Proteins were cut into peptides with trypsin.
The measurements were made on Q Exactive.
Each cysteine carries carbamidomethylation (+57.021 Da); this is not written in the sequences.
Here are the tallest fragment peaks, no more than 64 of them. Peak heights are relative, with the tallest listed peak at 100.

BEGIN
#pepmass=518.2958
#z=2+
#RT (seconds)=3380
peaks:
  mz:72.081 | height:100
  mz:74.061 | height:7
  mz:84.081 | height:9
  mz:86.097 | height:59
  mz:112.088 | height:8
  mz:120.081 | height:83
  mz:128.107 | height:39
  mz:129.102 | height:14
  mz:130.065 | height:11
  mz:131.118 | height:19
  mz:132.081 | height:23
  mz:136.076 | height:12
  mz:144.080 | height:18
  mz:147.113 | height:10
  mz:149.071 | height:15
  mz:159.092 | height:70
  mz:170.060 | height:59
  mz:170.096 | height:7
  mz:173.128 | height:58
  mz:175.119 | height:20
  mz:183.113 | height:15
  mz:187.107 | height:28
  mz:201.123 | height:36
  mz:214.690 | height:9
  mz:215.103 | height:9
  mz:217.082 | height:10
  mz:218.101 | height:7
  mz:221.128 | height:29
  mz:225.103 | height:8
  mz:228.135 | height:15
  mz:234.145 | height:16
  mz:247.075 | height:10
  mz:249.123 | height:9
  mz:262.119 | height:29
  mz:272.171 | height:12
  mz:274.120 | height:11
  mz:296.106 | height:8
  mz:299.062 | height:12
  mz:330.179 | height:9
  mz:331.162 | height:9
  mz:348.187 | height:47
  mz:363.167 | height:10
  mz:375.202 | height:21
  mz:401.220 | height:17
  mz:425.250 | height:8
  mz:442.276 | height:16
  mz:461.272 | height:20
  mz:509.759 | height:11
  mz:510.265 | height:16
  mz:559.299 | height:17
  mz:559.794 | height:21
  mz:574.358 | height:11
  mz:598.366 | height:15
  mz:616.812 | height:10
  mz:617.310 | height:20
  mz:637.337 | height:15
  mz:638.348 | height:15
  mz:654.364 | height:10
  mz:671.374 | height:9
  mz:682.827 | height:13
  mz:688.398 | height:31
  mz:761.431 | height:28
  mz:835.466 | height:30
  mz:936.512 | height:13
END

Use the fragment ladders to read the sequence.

In neutral form, the 2+ precursor at m/z 518.2958 has a mass of 1034.577 Da.

The y series is read from the C-terminus and starts from water plus a proton (19.018):
y1 147.113: +128.095 = K
y2 234.145: +87.032 = S
y4 461.272: +227.127 = maybe A + R, or L/I + N, or Q + V; order not shown
y5 574.358: +113.086 = L/I
y7 835.466: +261.108 = maybe F + N; order not shown
y8 936.512: +101.046 = T
Spacing between the final y ion and MH+: 99.07 = V

Series: b; read from: N-terminus; start: a proton (1.007):
b2 201.123: +200.116 = maybe L/I + S, or T + V; order not shown
b3 348.187: +147.064 = F
b? 688.398: +340.211 = an unresolved gap
From the end of the b ladder to the whole peptide (MH+, less water): 329.18 = an unresolved gap

From b 348.187, y 574.358 and the neutral mass: 114.05 = N
From b 688.398, y 461.272 and the neutral mass: 113.08 = L/I
From b 688.398, y 234.145 and the neutral mass: 114.05 = N

Matched to VTFNLINSK, 1034.576 Da calc. Note that the steps do not separate L from I.

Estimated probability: 0.99
Labelled peaks: 72.081: imm(V); 120.081: imm(F); 86.097: imm(L/I); 173.128: a2; 348.187: b3; 201.123: b2; 688.398: b6; 835.466: y7; 221.128: internal-TF-CO; 262.119: internal-FN; 375.202: internal-FNL; 461.272: y4; 234.145: y2; 183.113: b2-H2O; 228.135: internal-NL; 129.102: y1-H2O; 936.512: y8; 574.358: y5; 147.113: y1; 363.167: internal-TFN; 330.179: b3-H2O; 249.123: internal-TF; 331.162: y3-NH3; 84.081: imm(K-NH3); 671.374: b6-NH3; 74.061: imm(T)